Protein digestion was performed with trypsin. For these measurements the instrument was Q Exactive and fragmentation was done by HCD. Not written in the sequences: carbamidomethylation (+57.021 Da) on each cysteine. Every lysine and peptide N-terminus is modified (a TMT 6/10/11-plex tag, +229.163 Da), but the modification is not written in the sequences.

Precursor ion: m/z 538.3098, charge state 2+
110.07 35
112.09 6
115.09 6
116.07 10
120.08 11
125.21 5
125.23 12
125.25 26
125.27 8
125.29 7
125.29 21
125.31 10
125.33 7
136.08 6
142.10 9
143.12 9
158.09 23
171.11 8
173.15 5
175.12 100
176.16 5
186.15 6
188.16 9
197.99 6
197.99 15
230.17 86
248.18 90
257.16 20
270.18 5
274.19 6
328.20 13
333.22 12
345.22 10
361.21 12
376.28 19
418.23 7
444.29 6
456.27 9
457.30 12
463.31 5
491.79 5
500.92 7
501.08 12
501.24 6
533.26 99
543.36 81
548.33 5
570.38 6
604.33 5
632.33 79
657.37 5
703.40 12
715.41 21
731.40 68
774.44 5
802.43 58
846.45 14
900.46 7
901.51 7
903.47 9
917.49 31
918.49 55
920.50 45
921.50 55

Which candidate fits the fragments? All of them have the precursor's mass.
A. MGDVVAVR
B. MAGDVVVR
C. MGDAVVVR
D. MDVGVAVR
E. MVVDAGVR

(A)
The matched b and y ions number 13 for A, 6 for B, 9 for C, 10 for D and 6 for E.

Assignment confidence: 99%
Peak assignments:
- y1, 175.12
- b3, 533.26
- whole tag, 230.17
- y5, 543.36
- b4, 632.33
- b5, 731.40
- b6, 802.43
- y1-NH3, 158.09
- y7, 715.41
- y2-NH3, 257.16
- y3-NH3, 328.20
- a5, 703.40
- b1, 361.21
- a1, 333.22
- y3, 345.22
- VA-CO internal, 143.12
- VA internal, 171.11
- b2, 418.23
- b7, 901.51
- y2, 274.19
- imm R-NH3, 112.09
- y4, 444.29
- a4, 604.33
- a6, 774.44
- VVA internal, 270.18